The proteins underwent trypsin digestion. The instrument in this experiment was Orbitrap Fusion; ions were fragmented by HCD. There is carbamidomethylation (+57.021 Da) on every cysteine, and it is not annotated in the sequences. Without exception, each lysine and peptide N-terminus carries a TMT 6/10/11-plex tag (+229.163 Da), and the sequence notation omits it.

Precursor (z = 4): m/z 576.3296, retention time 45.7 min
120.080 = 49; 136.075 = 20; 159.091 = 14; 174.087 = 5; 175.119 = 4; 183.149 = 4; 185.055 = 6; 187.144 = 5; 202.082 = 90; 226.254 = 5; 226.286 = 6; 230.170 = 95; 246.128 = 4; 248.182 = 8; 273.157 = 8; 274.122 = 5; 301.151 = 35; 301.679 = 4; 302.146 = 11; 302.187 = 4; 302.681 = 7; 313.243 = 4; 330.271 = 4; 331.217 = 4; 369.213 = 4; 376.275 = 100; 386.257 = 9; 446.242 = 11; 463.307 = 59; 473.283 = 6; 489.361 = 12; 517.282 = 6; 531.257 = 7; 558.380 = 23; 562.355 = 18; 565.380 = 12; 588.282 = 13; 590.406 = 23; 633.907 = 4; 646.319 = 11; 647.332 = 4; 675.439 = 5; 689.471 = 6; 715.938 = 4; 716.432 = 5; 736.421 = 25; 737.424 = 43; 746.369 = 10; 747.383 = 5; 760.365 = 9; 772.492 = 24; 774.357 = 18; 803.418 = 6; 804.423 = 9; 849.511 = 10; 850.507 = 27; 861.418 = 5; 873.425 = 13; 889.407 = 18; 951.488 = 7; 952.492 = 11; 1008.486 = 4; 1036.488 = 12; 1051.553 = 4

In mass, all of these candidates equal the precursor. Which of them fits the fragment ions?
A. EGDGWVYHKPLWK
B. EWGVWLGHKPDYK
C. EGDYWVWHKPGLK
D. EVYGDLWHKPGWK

Option A: EGDGWVYHKPLWK. Match counts for b and y ions: 11 for A, 1 for B, 3 for C and 3 for D.

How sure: 99%
Ions assigned: 136.075: imm. Y, 159.091: imm. W, 230.170: intact tag, 331.217: a1, 376.275: y1, 531.257: b3, 562.355: y2, 565.380: y5(2+), 588.282: b4, 633.907: y6(2+), 675.439: y3, 746.369: a5, 772.492: y4, 774.357: b5, 849.511: y9-NH3(2+), 873.425: b6, 1036.488: b7